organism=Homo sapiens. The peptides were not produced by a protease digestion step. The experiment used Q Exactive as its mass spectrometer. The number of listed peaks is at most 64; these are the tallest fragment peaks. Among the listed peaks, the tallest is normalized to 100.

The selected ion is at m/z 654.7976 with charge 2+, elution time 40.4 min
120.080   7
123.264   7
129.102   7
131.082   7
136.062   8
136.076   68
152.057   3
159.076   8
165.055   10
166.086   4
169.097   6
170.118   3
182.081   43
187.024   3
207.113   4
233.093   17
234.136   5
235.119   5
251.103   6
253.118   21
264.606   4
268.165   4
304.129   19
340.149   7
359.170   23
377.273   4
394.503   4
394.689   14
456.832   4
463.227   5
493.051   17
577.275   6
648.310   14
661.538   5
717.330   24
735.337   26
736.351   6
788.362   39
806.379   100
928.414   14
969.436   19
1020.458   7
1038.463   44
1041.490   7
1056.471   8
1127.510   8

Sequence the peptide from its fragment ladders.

For the precursor at m/z 654.7976 in charge state 2+, the neutral mass is 1307.581 Da.

y series | from C-terminus | start H2O + H+ (19.018):
y1 182.081: +163.063 = Y
y2 253.118: +71.037 = A
y3 340.149: +87.031 = S
Gap from the last y ion to MH+: 968.44 = a gap, left open

b series, read from the N-terminus, beginning at a proton (1.007):
b2 235.119: +234.112 = a gap that could be A + Y, or F + S, or H + P
b4 463.227: +228.108 = a gap that could be D + L/I, or E + V, or M + P
b5 577.275: +114.048 = N
b6 648.310: +71.035 = A
b7 735.337: +87.027 = S
b8 806.379: +71.042 = A
b9 969.436: +163.057 = Y
b10 1056.471: +87.035 = S
b11 1127.510: +71.039 = A
MH+ less water exceeds the last b ion by 163.07, corresponding to Y

These steps get as far as <gap 234.112><gap 228.108>NASAYSAY, leaving the gaps open.

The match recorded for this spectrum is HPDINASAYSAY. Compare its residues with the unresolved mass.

234.112 Da is HP, whose residues add up to 234.112.
228.108 Da is DI, whose residues add up to 228.111.
Its calculated mass is 1307.578 Da, and the precursor gives 1307.581.

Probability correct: 99%
Fragment annotation: 131.082 internal-AS-CO; 136.076 imm Y; 159.076 internal-AS; 182.081 y1; 233.093 internal-YS-H2O; 235.119 b2; 251.103 internal-YS; 253.118 y2; 340.149 y3; 359.170 b7-H2O++; 394.689 b8-H2O++; 463.227 b4; 577.275 b5; 648.310 b6; 717.330 b7-H2O; 735.337 b7; 788.362 b8-H2O; 806.379 b8; 969.436 b9; 1038.463 b10-H2O; 1056.471 b10; 1127.510 b11